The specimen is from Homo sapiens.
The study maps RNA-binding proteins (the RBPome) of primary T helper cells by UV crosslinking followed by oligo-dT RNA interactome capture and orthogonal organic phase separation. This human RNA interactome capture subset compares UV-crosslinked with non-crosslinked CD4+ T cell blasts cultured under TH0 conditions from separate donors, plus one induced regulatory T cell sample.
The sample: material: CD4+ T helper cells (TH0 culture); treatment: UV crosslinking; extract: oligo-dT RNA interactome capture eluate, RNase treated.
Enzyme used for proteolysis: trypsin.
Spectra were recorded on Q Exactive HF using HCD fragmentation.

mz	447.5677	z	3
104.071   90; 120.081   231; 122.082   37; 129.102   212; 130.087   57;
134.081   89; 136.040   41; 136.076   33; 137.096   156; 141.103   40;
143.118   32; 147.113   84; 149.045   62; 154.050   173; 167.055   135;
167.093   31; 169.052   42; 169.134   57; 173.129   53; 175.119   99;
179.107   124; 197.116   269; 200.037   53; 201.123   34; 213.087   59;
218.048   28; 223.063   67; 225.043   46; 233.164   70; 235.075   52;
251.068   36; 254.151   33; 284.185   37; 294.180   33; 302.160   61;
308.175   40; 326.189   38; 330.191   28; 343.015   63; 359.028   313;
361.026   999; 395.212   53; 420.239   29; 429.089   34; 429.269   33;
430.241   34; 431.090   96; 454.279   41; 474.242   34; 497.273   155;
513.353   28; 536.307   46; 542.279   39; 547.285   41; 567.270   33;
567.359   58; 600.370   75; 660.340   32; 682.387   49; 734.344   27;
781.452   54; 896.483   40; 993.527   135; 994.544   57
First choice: ISM(+15.99)PDVDLH(+57.02)LK [tentative, 40%]; something unlisted [tentative, 60%]
Neutral mass: 1339.681 Da
Ion assignments: [(129.10, "y1-H2O"), (130.09, "y1-NH3"), (147.11, "y1"), (173.13, "a2"), (201.12, "b2"), (284.19, "y4^2"), (454.28, "y3"), (497.27, "y8^2"), (567.36, "y4"), (682.39, "y5"), (781.45, "y6"), (896.48, "y7"), (993.53, "y8")]